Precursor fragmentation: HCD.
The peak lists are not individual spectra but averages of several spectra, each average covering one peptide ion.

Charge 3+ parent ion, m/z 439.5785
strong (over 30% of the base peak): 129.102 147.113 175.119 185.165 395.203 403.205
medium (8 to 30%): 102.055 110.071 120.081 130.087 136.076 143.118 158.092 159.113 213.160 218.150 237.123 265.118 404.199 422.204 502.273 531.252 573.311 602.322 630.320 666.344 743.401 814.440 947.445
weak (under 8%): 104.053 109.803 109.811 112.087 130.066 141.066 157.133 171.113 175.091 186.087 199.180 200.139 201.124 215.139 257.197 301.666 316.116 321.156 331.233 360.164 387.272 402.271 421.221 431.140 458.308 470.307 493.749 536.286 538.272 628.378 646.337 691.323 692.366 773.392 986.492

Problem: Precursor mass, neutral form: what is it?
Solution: (m/z − 1.00728) × 3 = 1315.714 Da.

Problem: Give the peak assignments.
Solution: 147.113 = y1, 218.150 = y2, 331.233 = y3, 402.271 = y4, 646.337 = y6, 947.445 = y8, 538.272 = y9²⁺, 602.322 = y10²⁺, 986.492 = b8, 493.749 = b8²⁺, 129.102 = y1-H2O, 130.087 = y1-NH3, 200.139 = y2-H2O, 201.124 = y2-NH3, 102.055 = immonium E

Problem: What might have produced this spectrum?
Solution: {"IKKWDDEAIAK": "very high"}

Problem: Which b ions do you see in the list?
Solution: b8.

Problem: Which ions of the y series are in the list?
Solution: y1, y2, y3, y4, y6, y8, y9 and y10.

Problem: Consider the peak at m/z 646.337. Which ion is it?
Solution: m/z 646.337 corresponds to y6, i.e. the last 6 residues (DEAIAK), charge 1+.

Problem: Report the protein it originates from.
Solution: Phosphate-binding protein PstS (pstS, P0AG82), residues 133 to 143.